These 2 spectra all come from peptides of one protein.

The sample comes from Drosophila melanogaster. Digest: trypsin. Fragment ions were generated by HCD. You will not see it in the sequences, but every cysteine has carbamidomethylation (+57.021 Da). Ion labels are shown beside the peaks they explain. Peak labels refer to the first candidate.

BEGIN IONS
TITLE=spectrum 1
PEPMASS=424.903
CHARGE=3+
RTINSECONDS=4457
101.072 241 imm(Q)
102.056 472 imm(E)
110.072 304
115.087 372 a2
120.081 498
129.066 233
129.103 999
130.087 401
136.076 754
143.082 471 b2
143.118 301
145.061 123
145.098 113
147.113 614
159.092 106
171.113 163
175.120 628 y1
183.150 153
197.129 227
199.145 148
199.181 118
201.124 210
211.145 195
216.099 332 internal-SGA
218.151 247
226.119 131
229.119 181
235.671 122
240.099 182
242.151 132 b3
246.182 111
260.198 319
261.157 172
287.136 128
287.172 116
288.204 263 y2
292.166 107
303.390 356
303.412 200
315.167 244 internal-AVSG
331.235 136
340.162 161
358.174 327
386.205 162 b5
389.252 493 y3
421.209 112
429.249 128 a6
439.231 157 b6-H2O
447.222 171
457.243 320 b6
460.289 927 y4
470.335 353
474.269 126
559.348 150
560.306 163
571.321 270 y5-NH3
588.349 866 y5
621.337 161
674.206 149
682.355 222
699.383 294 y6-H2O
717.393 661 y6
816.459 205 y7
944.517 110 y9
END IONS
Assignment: AAVSGAVEQATLR (0.99)

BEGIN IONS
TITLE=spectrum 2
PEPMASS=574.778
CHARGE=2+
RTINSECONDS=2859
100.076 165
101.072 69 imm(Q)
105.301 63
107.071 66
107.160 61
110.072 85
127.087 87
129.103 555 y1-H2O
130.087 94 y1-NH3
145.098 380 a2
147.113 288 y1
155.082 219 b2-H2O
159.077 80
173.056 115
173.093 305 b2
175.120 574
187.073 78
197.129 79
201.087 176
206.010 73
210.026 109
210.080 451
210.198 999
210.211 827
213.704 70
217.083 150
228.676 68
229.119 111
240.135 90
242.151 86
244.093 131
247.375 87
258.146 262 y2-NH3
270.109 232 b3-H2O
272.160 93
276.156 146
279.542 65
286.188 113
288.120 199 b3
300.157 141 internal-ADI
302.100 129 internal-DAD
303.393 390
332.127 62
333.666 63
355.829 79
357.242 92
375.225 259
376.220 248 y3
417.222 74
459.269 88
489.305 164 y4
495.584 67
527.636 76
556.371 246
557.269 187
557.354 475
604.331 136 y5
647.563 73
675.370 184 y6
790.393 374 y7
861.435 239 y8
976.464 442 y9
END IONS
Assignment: ATDADADITQK (0.99)

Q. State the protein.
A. Pyrroline-5-carboxylate reductase (P5cr-2, Q9VEJ3).

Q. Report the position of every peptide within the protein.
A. ATDADADITQK (141-151), AAVSGAVEQATLR (252-264).

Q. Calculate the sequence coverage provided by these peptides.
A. 24 of 273 residues; coverage 9%.